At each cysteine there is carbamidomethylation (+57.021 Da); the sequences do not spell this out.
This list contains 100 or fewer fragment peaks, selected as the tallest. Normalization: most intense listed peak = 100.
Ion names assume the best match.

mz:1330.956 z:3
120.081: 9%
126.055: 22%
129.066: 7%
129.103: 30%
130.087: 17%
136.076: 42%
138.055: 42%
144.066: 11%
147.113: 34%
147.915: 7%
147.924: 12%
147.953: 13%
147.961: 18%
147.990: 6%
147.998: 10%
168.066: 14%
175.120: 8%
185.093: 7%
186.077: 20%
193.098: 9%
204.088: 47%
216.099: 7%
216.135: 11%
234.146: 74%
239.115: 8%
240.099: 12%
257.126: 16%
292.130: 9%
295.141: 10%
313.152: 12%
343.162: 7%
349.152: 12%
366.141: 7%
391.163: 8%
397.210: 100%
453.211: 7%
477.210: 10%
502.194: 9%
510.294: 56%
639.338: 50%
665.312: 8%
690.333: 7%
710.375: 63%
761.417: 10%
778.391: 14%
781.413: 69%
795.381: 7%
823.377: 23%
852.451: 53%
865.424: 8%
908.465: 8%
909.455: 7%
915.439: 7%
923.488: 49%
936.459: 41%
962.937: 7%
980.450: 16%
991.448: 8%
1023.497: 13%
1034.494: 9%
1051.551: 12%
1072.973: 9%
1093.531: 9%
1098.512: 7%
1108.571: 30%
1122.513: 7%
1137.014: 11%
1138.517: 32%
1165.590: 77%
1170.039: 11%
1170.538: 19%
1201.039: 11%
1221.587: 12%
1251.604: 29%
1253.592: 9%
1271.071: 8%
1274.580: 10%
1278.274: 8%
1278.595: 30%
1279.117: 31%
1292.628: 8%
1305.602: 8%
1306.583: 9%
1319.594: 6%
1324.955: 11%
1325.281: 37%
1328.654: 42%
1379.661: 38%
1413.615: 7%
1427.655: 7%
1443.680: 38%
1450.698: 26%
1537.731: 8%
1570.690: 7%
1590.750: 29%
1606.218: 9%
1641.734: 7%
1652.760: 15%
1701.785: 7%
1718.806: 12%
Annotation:
147.113 → y1
234.146 → y2
397.210 → y3
510.294 → y4
639.338 → y5
710.375 → y6
781.413 → y7
852.451 → y8
923.488 → y9
1051.551 → y10
1108.571 → y11
1165.590 → y12
1328.654 → y13
1443.680 → y14
1590.750 → y15
1718.806 → y16
1170.039 → y22 2+
1271.071 → y24 2+
1306.583 → y25 2+
343.162 → b4
823.377 → b8
936.459 → b9
1023.497 → b10
1138.517 → b11
1251.604 → b12
1379.661 → b13
690.333 → b13 2+
1450.698 → b14
1537.731 → b15
1652.760 → b16
962.937 → b19 2+
991.448 → b20 2+
1072.973 → b21 2+
1137.014 → b22 2+
1201.039 → b23 2+
1274.580 → b24 2+
1413.615 → b26 2+
129.103 → y1-H2O
130.087 → y1-NH3
216.135 → y2-H2O
1701.785 → y16-NH3
453.211 → b5-H2O
795.381 → a8
908.465 → a9
1325.281 → precursor-NH3 3+
185.093 → internal SP
216.099 → internal SQ
257.126 → internal QQ
292.130 → internal YQ
295.141 → internal PSQ-H2O
313.152 → internal PSQ
349.152 → internal QGY
391.163 → internal QFD
477.210 → internal QGYQ
120.081 → F immonium
136.076 → Y immonium
1170.538 → y22 2+ 13C
Assignment: ASPSQSQHISDLQASDGSQGYQQFDYGGQAAAAEIYSK - confident
PTMs: none | Calculated monoisotopic mass: 3989.7940 Da | Matched intensity: 72% | Backbone bonds with an ion: 29 of 37 | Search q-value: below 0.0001 | Neutral mass: 3989.846 Da | Order not fixed by the main ion series: A1-S4, Q5-H8, G17-Q19

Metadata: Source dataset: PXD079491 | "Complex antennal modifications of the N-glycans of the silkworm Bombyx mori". Sample origin: Bombyx mori. Sample conditions: extract: HILIC glycopeptide enrichment, trypsin in-solution digest. Cleaved with trypsin. Mass spectrometer: Q Exactive HF. Fragmentation method: HCD.